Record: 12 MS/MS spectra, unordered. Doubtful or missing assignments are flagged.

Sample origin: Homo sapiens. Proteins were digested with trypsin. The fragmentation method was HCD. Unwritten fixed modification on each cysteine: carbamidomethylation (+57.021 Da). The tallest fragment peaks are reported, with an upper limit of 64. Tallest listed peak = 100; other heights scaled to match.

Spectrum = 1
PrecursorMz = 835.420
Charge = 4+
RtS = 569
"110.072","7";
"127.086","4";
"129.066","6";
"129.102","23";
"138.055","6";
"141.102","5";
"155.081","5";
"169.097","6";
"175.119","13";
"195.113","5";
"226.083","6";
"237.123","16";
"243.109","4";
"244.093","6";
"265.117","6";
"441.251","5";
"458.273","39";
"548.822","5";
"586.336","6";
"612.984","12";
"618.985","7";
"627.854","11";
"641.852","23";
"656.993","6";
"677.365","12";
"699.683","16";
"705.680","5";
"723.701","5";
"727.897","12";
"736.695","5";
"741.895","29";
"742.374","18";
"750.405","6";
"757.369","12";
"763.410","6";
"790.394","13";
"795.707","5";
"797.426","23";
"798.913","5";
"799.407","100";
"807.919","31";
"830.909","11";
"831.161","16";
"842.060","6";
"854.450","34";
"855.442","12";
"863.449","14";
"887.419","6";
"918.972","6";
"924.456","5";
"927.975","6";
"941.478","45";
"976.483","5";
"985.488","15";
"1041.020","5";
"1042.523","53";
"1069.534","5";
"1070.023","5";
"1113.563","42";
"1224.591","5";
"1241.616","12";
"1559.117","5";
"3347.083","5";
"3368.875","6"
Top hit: GPPRPRPAPAVGEAEDKEN(deam)QQATSGPNQPSVR
ID confidence: 80%
Next best: GPPRPRPAPAVGEAEDKENQQATSGPNQPSVR via the M+1 peak (prob. 15%)
What each peak is, taking the likeliest candidate: 127.09 a2, 141.10 internal PA-CO, 155.08 b2, 169.10 internal PA, 175.12 y1, 195.11 internal PP, 243.11 internal NQ, 244.09 internal N(deam)Q, 441.25 y4-NH3, 458.27 y4, 548.82 b11^2+, 586.34 y5, 618.99 b18^3+, 641.85 b13^2+, 677.37 b14^2+, 741.90 b15^2+, 790.39 b16-H2O^2+, 797.43 y7, 799.41 b16^2+, 830.91 precursor-H2O^4+, 831.16 precursor-NH3^4+, 854.45 y8, 863.45 b17^2+, 918.97 b18-H2O^2+, 924.46 y9-NH3, 927.98 b18^2+, 941.48 y9, 976.48 b19-H2O^2+, 985.49 b19^2+, 1042.52 y10, 1113.56 y11, 1224.59 y12-NH3, 1241.62 y12

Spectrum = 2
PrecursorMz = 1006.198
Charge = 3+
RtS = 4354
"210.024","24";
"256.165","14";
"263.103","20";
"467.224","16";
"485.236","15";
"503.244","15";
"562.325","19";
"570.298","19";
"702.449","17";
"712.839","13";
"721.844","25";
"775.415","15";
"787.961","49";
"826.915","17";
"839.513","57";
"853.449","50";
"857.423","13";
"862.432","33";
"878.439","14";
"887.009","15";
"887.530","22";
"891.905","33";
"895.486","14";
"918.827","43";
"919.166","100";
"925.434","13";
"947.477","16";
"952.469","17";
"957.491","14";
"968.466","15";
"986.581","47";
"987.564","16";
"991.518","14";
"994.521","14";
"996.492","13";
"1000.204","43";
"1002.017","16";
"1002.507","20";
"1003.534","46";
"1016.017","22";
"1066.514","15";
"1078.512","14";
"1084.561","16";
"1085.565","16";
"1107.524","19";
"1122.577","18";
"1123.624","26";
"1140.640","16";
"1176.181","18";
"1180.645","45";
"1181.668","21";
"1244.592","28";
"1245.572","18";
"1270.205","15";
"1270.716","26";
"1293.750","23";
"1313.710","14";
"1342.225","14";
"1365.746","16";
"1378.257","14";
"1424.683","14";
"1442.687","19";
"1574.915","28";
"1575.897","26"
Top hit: FDAGSGMATIRHPTPLALGHFHTVTLLR
ID confidence: 99%
Next best: none
Residues whose order the peaks leave open: F1-D2, G6-M7, T9-R11, P13-T14, P15-L16, T23-R28
What each peak is: 263.10 b2, 562.33 y9^2+, 702.45 y6, 712.84 b14-H2O^2+, 721.84 b14^2+, 787.96 y14^2+, 826.92 b16^2+, 839.51 y7, 862.43 b17^2+, 887.01 y16^2+, 947.48 b19^2+, 986.58 y8, 1000.20 precursor-H2O^3+, 1016.02 b20^2+, 1107.52 b11, 1123.62 y9, 1140.64 y20^2+, 1176.18 y21^2+, 1180.65 y10, 1244.59 b12, 1270.21 y23^2+, 1270.72 y23^2+ isotope, 1293.75 y11, 1313.71 y24^2+, 1342.23 y25^2+, 1424.68 b14-H2O, 1442.69 b14, 1574.92 y14

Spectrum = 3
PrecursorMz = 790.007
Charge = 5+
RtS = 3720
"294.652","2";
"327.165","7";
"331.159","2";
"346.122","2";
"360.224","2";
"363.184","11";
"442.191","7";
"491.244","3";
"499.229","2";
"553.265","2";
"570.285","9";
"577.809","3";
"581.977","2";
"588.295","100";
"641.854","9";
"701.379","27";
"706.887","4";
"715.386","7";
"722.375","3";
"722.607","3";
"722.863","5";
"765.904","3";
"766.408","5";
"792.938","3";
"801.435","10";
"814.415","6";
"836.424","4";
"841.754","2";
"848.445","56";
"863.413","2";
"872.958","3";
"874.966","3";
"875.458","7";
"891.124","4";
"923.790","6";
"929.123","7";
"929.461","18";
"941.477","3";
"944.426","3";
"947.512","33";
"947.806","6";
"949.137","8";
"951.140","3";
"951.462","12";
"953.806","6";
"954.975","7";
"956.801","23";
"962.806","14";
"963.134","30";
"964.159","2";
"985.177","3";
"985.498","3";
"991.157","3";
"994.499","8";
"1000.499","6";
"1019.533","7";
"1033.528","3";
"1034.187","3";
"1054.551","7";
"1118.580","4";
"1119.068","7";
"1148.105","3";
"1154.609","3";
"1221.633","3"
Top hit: TQTPRAELKEKFTAFCKAQGFTEDTIVFLPQTDK
ID confidence: 99%
Next best: none
Residues whose order the peaks leave open: T1-T3, P4-E10, K17-A18, G20-D24, T32-K34
What each peak is: 294.65 y5^2+, 327.17 internal QTP, 331.16 b3, 346.12 internal TED, 360.22 internal IVF, 363.18 y3, 442.19 internal PQTD, 491.24 y4, 570.29 y5-H2O, 577.81 b10^2+, 588.30 y5, 641.85 b11^2+, 701.38 y6, 706.89 b12-NH3^2+, 715.39 b12^2+, 765.90 b13^2+, 766.41 b13^2+ isotope, 801.44 b14^2+, 848.45 y7, 874.97 b15^2+, 929.12 b24^3+, 929.46 b24^3+ isotope, 947.51 y8, 954.98 b16^2+, 962.81 b25^3+, 963.13 b25^3+ isotope, 1000.50 b26^3+, 1019.53 y18^2+, 1033.53 b27^3+, 1054.55 b18^2+, 1118.58 b19^2+, 1154.61 b10

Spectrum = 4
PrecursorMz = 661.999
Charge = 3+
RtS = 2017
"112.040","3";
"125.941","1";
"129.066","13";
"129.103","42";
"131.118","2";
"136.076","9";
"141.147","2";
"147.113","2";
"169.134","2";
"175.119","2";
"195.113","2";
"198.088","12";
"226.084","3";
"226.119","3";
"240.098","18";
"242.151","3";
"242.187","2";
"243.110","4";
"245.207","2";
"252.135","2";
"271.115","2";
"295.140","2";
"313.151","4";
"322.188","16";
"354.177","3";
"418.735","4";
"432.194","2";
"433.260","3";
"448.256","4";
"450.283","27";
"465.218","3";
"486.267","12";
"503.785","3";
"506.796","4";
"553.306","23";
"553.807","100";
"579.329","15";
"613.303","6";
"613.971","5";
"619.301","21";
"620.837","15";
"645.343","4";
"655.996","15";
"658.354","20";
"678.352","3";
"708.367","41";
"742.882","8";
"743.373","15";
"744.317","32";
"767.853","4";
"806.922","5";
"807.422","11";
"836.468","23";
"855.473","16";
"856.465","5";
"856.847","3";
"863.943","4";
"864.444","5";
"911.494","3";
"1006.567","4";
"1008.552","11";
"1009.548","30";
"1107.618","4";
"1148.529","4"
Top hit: (ac)-SQNKEDYAGLKEEFRK
ID confidence: 99%
Next best: none
Residues whose order the peaks leave open: S1-Q2, Y7-A8, G9-L10, F14-R15
What each peak is: 129.10 y1-H2O, 136.08 Imm-Y, 147.11 y1, 240.10 b2-H2O, 242.15 internal AGL, 418.74 y6^2+, 433.26 y3-NH3, 450.28 y3, 503.79 y8^2+, 579.33 y4, 620.84 y10^2+, 656.00 precursor-H2O^3+, 678.35 y11^2+, 708.37 y5, 742.88 y12^2+, 744.32 b6, 767.85 b13^2+, 806.92 y13^2+, 836.47 y6, 863.94 y14^2+, 864.44 y14^2+ isotope, 1006.57 y8, 1148.53 b10

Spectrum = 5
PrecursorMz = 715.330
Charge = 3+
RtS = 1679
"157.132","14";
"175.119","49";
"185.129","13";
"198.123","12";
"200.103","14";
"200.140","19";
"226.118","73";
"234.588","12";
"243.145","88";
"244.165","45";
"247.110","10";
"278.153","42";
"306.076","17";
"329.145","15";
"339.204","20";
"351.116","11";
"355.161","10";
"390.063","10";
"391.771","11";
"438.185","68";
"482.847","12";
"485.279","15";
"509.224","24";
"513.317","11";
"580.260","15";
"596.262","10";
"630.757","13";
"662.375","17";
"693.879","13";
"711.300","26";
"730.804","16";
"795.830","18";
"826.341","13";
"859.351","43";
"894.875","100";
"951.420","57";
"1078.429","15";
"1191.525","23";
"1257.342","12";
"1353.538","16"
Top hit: (carb)-AKLAEQAERYDDMAACMK
ID confidence: 90%
Next best: none
Residues whose order the peaks leave open: A1-K2, E5-Q6, A7-E8, R9-D11, M17-K18
What each peak is: 157.13 internal LA-CO, 185.13 internal LA, 200.10 internal QA, 226.12 b2-NH3, 243.15 b2, 278.15 y2, 329.15 internal AEQ, 339.20 b3-NH3, 438.19 y3, 509.22 y4, 580.26 y5, 630.76 y10^2+, 711.30 y6, 730.80 y12^2+, 826.34 y7, 859.35 y14^2+, 894.88 y15^2+, 951.42 y16^2+

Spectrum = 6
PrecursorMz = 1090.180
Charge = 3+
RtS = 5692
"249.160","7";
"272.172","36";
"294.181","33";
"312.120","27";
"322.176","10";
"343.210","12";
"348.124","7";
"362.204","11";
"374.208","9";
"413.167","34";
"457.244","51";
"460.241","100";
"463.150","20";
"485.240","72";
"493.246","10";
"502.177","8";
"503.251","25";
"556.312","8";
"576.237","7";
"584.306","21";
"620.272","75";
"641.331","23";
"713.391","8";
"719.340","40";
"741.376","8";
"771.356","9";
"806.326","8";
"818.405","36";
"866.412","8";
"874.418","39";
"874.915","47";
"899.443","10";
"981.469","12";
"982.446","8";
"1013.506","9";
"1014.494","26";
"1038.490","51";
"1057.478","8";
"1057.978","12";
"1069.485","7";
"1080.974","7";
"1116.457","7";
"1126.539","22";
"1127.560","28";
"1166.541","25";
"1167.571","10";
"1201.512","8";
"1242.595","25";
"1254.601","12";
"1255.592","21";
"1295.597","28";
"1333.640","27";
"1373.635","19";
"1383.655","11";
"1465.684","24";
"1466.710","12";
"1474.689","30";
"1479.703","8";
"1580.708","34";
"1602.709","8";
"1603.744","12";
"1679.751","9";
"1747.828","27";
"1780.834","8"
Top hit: EPLYVGVDDDKAN(deam)ATVDGLEQGYVVCPSEK
ID confidence: 65%
Next best: EPLYVGVDDDKANATVDGLEQGYVVCPSEK via the M+1 peak (prob. 25%)
The 1 Da shift has two readings: isotope or deamidation.
What each peak is, taking the likeliest candidate: 322.18 b3-H2O, 362.20 internal YVV, 374.21 internal PLY, 460.24 y4, 485.24 b4-H2O, 503.25 b4, 584.31 b5-H2O, 620.27 y5, 641.33 b6-H2O, 719.34 y6, 818.41 y7, 981.47 y8, 1038.49 y9, 1166.54 y10, 1295.60 y11, 1383.66 y26^2+, 1465.68 y13, 1580.71 y14, 1780.83 y16

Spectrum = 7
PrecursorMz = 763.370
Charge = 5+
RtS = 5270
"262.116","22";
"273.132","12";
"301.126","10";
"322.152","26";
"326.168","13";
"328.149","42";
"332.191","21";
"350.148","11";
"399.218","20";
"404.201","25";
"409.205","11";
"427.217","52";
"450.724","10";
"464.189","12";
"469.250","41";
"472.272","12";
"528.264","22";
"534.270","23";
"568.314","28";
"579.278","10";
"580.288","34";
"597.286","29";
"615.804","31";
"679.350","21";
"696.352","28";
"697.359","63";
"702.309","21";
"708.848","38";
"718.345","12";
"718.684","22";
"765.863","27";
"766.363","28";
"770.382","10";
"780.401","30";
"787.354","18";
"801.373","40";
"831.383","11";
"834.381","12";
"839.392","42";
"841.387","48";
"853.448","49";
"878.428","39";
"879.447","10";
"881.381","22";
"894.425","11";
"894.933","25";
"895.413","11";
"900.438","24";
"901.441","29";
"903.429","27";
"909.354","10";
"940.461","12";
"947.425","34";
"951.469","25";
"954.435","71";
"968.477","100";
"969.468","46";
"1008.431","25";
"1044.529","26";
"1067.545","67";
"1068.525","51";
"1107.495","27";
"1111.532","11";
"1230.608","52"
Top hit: TPEVTCVVVDVSHEDPEVQFKWYVDGVEVHNAK via the M+1 peak
ID confidence: 80%
Next best: TPEVTCVVVDVSHEDPEVQ(deam)FKWYVDGVEVHNAK (prob. 10%)
The 1 Da shift has two readings: isotope or deamidation.
What each peak is, taking the likeliest candidate: 322.15 internal WY-CO, 326.17 internal PEV, 328.15 b3, 332.19 y3, 350.15 internal WY, 409.21 b4-H2O, 427.22 b4, 469.25 y4, 528.26 b5, 534.27 y10^2+, 568.31 y5, 615.80 y11^2+, 679.35 y6-H2O, 697.36 y6, 708.85 y12^2+, 787.35 b7, 834.38 b15^2+, 853.45 y8, 901.44 y15-H2O^2+, 947.43 b17^2+, 951.47 y16-NH3^2+, 968.48 y9, 1067.55 y10, 1230.61 y11

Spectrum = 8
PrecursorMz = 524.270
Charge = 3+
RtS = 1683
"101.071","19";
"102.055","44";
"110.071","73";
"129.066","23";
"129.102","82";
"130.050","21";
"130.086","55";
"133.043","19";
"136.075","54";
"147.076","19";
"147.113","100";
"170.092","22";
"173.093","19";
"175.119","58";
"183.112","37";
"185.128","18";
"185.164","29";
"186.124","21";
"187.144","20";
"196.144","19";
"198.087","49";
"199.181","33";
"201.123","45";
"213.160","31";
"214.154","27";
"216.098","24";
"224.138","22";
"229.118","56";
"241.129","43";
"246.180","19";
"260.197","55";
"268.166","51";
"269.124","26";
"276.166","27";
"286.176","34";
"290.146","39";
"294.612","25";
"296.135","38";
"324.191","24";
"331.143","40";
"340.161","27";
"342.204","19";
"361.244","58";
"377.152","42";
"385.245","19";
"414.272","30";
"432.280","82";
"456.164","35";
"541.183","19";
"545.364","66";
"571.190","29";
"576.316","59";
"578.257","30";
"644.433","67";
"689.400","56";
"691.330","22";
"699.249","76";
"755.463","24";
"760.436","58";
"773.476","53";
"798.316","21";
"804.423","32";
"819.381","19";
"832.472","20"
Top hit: GTHCN(deam)QVEVIATLK
ID confidence: 95%
Next best: GTHCNQ(deam)VEVIATLK (prob. 5%)
Positional isomers that this scan does not fully resolve.
Residues whose order the peaks leave open: G1-H3
What each peak is, taking the likeliest candidate: 101.07 Imm-Q, 102.06 Imm-E, 110.07 Imm-H, 129.10 y1-H2O, 130.09 y1-NH3, 133.04 Imm-C(cam), 147.11 y1, 260.20 y2, 268.17 internal IAT-H2O, 286.18 internal IAT, 296.14 b3, 324.19 internal EVI-H2O, 342.20 internal EVI, 361.24 y3, 385.25 internal VIAT, 414.27 y4-H2O, 432.28 y4, 456.16 b4, 541.18 internal HCN(deam)Q, 545.36 y5, 571.19 b5, 644.43 y6, 699.25 b6, 755.46 y7-H2O, 773.48 y7, 798.32 b7

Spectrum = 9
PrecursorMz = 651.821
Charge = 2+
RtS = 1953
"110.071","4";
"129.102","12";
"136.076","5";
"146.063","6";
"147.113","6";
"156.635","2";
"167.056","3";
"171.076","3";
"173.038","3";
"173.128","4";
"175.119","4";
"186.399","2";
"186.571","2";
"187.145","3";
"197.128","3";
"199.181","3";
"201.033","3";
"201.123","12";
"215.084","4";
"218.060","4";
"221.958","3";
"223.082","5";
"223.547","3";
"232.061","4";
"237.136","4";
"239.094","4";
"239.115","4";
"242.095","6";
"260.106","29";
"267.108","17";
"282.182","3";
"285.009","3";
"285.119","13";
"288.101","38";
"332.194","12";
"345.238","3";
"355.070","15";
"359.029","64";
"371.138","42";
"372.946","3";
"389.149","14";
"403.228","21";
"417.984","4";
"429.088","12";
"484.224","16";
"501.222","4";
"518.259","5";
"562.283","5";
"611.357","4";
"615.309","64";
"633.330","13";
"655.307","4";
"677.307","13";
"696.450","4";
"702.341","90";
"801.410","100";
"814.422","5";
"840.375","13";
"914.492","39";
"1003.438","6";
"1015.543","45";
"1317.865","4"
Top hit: N(deam)CIIVSPDAGGAK
ID confidence: 99%
Next best: none
Residues whose order the peaks leave open: N1-I3, G10-A12
What each peak is: 129.10 y1-H2O, 147.11 y1, 201.12 y2-NH3, 332.19 y4, 371.14 b3-H2O, 389.15 b3, 403.23 y5, 484.22 b4-H2O, 518.26 y6, 615.31 y7, 702.34 y8, 801.41 y9, 914.49 y10

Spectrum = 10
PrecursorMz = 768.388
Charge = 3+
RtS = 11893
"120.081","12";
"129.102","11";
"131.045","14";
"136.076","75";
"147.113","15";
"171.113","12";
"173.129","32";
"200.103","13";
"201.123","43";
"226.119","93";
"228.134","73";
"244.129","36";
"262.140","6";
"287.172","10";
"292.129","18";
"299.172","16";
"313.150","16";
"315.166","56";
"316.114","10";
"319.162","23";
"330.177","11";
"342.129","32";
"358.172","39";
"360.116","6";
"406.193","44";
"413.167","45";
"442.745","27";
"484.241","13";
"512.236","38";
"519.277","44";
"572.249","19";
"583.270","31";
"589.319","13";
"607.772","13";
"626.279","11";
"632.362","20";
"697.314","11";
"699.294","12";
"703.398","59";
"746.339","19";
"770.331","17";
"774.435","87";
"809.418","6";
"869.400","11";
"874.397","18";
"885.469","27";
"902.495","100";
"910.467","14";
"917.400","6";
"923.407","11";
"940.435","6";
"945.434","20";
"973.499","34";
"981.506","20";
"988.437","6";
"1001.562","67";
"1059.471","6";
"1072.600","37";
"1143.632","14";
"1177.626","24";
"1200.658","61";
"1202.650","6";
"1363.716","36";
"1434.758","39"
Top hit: (carb)-SINPDEAVAYGAAVQAAILSGDK
ID confidence: 99%
Next best: none
Residues whose order the peaks leave open: P4-E6
What each peak is: 129.10 y1-H2O, 131.05 b1, 136.08 Imm-Y, 147.11 y1, 171.11 internal AV, 173.13 internal LS-CO, 200.10 internal QA, 201.12 internal LS, 226.12 b2-H2O, 228.13 internal IN, 244.13 b2, 262.14 y2, 292.13 internal AYG, 299.17 internal AVQ, 316.11 internal DEA, 319.16 y3, 330.18 a3, 342.13 internal PDE, 358.17 b3, 406.19 y4, 413.17 internal PDEA, 442.75 y9-H2O^2+, 512.24 internal PDEAV, 519.28 y5, 583.27 internal PDEAVA, 632.36 y6, 699.29 b6, 703.40 y7, 770.33 b7, 774.44 y8, 869.40 b8, 885.47 y9-NH3, 902.50 y9, 923.41 b9-NH3, 940.44 b9, 973.50 y20^2+, 1001.56 y10, 1072.60 y11, 1143.63 y12, 1200.66 y13, 1363.72 y14, 1434.76 y15

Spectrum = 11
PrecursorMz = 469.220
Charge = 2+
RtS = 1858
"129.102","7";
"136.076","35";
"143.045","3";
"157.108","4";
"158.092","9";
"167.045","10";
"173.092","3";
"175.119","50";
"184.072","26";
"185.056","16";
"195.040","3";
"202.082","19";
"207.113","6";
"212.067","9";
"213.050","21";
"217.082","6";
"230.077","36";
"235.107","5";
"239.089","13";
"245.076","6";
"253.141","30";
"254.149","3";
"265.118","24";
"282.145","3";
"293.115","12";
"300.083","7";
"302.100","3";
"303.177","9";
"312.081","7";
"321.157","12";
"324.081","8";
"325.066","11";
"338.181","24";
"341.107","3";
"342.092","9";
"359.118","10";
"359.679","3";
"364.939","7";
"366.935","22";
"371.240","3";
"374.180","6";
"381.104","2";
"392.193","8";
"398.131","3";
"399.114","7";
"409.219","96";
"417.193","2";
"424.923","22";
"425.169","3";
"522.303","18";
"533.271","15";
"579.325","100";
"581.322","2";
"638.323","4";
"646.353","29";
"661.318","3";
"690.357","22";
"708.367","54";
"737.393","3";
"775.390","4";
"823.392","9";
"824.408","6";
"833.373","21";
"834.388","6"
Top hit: (carb)-ADEGISFR
ID confidence: 99%
Next best: none
Residues whose order the peaks leave open: S6-F7
What each peak is: 157.11 y1-H2O, 158.09 y1-NH3, 175.12 y1, 202.08 a2, 207.11 internal SF-CO, 212.07 b2-H2O, 217.08 internal DE-CO, 230.08 b2, 235.11 internal SF, 245.08 internal DE, 253.14 y4-NH3^2+, 302.10 internal DEG, 341.11 b3-H2O, 359.12 b3, 392.19 y3-NH3, 398.13 b4-H2O, 409.22 y3, 522.30 y4, 579.33 y5, 690.36 y6-H2O, 708.37 y6, 823.39 y7

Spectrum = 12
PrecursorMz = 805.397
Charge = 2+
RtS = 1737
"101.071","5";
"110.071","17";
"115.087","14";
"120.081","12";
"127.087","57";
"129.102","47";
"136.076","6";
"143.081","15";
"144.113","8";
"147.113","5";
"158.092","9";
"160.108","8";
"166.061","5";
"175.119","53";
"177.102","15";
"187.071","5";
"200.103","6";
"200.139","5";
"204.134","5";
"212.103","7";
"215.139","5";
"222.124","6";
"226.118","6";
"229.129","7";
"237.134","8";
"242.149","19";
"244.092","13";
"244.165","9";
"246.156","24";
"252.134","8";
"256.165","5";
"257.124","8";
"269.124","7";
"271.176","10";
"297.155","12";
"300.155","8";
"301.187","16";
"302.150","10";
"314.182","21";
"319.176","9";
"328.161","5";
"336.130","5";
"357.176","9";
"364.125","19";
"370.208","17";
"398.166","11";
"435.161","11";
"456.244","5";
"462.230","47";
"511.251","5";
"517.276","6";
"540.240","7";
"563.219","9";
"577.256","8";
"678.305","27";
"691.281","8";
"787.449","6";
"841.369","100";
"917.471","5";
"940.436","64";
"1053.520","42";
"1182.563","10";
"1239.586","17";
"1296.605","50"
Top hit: (carb)-AAKGGELVYTDSEAR
ID confidence: 99%
Next best: none
Residues whose order the peaks leave open: A1-K3, S12-E13
What each peak is: 136.08 Imm-Y, 158.09 a2, 175.12 y1, 187.07 internal GE, 200.14 internal AK, 229.13 y2-NH3, 244.09 internal GGE, 246.16 y2, 297.16 b3-NH3, 300.16 internal GEL, 314.18 b3, 357.18 internal GGEL, 462.23 y4, 540.24 b6-NH3, 577.26 y5, 678.31 y6, 841.37 y7, 940.44 y8, 1053.52 y9, 1182.56 y10, 1239.59 y11, 1296.61 y12